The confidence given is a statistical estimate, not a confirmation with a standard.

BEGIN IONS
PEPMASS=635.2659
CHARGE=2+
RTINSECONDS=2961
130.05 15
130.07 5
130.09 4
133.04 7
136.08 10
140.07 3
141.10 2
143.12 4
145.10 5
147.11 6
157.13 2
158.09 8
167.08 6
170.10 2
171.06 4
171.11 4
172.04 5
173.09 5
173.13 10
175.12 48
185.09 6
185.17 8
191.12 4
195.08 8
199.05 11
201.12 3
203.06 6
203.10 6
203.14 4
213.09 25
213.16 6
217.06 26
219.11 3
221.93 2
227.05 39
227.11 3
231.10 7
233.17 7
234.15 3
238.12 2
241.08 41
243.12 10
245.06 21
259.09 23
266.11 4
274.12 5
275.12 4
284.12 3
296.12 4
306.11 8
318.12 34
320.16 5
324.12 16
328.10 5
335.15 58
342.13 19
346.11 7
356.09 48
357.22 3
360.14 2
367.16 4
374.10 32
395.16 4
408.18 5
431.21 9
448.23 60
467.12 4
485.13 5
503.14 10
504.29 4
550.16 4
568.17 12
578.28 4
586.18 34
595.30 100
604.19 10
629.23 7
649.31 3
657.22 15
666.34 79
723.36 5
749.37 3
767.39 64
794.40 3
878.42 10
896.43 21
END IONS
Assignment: C[+39.9949]TEETAFIC[+57.0215]R (75%)
Measured neutral mass: 1268.517 Da
Assigned peaks: imm C(cam) = 133.04 | int(TA-CO) = 145.10 | y1-NH3 = 158.09 | int(TA) = 173.09 | y1 = 175.12 | int(AF-CO) = 191.12 | int(TE-CO) = 203.10 | int(TE-H2O) = 213.09 | a2 = 217.06 | int(AF) = 219.11 | b2-H2O = 227.05 | int(TE) = 231.10 | int(EE-H2O) = 241.08 | b2 = 245.06 | int(EE) = 259.09 | int(IC[+57.0215]) = 274.12 | y2-NH3 = 318.12 | int(TAF) = 320.16 | y2 = 335.15 | int(TEE-H2O) = 342.13 | a3 = 346.11 | b3-H2O = 356.09 | int(TEE) = 360.14 | b3 = 374.10 | y3-NH3 = 431.21 | y3 = 448.23 | b4-H2O = 485.13 | b4 = 503.14 | y4-NH3 = 578.28 | b5-H2O = 586.18 | y4 = 595.30 | b5 = 604.19 | y5-NH3 = 649.31 | b6-H2O = 657.22 | y5 = 666.34 | y6-H2O = 749.37 | y6 = 767.39 | y7-H2O = 878.42 | y7 = 896.43

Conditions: The sample was prepared from Equus caballus. Proteolysis was carried out with trypsin. Data acquired on Q Exactive.